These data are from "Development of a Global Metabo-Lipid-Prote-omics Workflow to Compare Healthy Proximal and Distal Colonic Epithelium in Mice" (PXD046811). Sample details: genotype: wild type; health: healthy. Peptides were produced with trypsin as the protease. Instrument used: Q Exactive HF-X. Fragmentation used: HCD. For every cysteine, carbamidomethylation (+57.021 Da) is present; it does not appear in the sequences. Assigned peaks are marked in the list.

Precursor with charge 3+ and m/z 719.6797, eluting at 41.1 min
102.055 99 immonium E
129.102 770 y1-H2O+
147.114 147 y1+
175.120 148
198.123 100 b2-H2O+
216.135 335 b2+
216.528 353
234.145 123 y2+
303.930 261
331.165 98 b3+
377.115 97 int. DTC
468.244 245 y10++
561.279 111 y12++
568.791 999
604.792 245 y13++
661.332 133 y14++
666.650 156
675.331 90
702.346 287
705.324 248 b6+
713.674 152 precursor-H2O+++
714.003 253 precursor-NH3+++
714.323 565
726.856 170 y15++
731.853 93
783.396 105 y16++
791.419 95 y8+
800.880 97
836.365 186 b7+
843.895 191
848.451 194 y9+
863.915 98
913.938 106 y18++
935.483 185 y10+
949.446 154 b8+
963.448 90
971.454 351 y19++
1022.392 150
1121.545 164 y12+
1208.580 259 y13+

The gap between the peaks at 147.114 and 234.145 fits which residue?
Difference 87.031, in line with serine (S) (residue mass 87.032).

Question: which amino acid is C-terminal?
K, lysine.

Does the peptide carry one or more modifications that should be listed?
No, nothing to report.

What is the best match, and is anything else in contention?
SKDTCIMISGESGAGKTEASK (firm, 99%)

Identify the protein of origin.
Unconventional myosin-Id (Myo1d, Q5SYD0), residues 93 to 113.